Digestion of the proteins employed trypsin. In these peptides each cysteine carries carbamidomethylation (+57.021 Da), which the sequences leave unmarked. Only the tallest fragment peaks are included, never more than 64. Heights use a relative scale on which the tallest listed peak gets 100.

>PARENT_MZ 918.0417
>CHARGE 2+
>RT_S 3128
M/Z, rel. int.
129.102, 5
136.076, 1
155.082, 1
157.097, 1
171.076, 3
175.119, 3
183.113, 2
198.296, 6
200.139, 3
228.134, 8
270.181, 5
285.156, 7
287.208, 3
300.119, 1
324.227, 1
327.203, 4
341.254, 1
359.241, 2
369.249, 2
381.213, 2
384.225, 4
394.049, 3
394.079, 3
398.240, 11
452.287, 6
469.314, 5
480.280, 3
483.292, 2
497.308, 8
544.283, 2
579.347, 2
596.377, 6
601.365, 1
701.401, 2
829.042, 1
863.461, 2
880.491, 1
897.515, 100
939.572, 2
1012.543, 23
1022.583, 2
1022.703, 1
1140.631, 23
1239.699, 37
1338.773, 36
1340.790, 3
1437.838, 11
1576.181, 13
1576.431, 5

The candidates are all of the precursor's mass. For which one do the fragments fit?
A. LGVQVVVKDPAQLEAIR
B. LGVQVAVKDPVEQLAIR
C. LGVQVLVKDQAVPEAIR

Select A (LGVQVVVKDPAQLEAIR).

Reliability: 0.99
Matched peaks: y1 (175.119) | y3 (359.241) | y5 (601.365) | y8 (897.515) | y9 (1012.543) | y10 (1140.631) | y11 (1239.699) | y12 (1338.773) | y13 (1437.838) | b3 (270.181) | b4 (398.240) | b5 (497.308) | b6 (596.377) | y8-NH3 (880.491) | b4-NH3 (381.213) | b5-NH3 (480.280) | b6-NH3 (579.347) | a5 (469.314) | internal-GV-CO (129.102) | internal-GV (157.097) | internal-VQ-CO (200.139) | internal-VQ (228.134) | internal-GVQ (285.156) | internal-VQV (327.203) | internal-GVQV (384.225)